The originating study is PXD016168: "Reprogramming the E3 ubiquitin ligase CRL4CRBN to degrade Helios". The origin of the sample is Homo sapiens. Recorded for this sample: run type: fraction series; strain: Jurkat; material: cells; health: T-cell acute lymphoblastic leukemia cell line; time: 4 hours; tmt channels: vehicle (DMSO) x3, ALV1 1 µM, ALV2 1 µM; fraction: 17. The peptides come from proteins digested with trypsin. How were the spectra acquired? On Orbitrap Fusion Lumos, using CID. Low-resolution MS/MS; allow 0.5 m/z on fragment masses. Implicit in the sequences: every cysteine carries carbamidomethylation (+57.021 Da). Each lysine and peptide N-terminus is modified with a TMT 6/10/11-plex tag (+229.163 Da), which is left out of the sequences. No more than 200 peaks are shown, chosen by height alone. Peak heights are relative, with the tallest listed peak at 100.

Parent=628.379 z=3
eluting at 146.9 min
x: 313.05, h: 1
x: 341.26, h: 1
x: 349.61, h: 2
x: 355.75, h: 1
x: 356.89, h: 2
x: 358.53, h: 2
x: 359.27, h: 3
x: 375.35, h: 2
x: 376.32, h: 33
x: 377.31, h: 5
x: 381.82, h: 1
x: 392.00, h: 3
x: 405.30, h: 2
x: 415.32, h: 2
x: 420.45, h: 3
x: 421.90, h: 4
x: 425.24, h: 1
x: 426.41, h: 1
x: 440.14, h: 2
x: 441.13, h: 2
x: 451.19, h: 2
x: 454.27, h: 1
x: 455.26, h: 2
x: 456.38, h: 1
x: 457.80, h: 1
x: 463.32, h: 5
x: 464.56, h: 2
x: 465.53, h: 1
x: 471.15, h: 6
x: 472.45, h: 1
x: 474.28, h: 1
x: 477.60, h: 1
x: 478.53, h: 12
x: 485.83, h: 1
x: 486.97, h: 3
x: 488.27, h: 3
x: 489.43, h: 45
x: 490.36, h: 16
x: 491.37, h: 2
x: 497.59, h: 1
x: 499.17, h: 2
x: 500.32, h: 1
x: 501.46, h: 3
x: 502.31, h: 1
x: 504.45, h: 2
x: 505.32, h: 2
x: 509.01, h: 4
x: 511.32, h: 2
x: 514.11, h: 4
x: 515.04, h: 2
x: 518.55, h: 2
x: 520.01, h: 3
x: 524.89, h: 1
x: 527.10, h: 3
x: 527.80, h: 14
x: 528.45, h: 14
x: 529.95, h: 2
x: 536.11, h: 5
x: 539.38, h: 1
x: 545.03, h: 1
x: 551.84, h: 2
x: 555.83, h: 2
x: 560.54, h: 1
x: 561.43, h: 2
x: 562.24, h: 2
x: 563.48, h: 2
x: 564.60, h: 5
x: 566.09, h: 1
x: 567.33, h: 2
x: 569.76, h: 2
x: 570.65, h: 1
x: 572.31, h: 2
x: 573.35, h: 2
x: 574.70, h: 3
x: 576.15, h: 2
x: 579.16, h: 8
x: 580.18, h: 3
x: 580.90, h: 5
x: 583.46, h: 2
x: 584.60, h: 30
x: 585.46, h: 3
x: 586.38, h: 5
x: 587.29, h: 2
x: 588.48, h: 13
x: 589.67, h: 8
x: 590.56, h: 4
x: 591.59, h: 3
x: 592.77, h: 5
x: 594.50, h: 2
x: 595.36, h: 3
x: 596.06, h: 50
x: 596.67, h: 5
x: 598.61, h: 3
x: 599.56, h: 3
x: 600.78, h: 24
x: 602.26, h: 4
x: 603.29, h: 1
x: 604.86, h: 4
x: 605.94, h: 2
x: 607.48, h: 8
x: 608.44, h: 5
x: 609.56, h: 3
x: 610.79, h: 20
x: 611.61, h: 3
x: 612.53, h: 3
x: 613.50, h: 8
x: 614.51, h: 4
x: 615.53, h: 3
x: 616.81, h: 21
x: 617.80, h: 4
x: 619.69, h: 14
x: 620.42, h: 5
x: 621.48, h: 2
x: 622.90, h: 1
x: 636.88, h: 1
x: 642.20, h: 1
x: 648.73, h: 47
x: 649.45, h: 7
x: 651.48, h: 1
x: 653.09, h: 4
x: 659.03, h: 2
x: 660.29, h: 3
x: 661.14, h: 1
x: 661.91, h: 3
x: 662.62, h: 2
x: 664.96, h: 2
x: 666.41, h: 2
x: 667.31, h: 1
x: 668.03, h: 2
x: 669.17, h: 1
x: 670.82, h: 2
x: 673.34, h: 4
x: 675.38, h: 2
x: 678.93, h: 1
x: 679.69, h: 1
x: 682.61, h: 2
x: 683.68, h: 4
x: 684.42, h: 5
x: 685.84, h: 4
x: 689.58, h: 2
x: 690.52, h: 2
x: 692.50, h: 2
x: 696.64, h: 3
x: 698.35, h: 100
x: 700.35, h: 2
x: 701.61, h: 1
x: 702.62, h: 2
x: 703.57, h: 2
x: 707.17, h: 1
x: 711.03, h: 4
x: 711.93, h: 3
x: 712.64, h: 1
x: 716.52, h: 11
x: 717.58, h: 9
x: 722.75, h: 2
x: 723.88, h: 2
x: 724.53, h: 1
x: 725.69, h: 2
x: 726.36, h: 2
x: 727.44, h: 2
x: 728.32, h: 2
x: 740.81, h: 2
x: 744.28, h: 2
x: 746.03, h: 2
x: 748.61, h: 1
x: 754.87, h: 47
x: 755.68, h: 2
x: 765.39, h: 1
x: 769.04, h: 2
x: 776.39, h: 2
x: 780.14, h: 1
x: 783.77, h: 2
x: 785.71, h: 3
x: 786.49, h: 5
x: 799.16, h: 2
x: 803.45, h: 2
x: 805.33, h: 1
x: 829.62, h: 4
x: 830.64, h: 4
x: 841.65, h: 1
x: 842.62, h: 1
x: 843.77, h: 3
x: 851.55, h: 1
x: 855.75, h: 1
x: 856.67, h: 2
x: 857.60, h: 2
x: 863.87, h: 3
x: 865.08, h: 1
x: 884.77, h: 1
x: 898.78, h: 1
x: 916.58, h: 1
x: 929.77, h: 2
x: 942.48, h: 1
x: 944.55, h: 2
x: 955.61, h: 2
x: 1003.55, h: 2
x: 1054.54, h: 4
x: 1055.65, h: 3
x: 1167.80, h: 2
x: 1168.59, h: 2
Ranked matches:
* M[Oxidation]HNVDIVLQVLK	0.99
Modifications: oxidation on M1
Molecular formula: C79[13C]8H149N19[15N]2O22S
Source protein: Abnormal spindle-like microcephaly-associated protein (ASPM, Q8IZT6)
Protein positions: 1006-1017
Species: Homo sapiens
Stretches of unproven order: M1-V4, D5-I6
Annotated peaks:
| m/z | ion |
|---|---|
| 376.32 | y1 |
| 478.53 | b6++ |
| 489.43 | y2 |
| 490.36 | y2 M+1 |
| 527.80 | b7++ |
| 584.60 | b8++ |
| 588.48 | y3 |
| 619.69 | y9-H2O++ |
| 648.73 | b9++ |
| 698.35 | b10++ |
| 716.52 | y4 |
| 727.44 | b4 |
| 754.87 | b11++ |
| 829.62 | y5 |
| 955.61 | b6 |
| 1054.54 | b7 |
| 1055.65 | b7 M+1 |
| 1167.80 | b8 |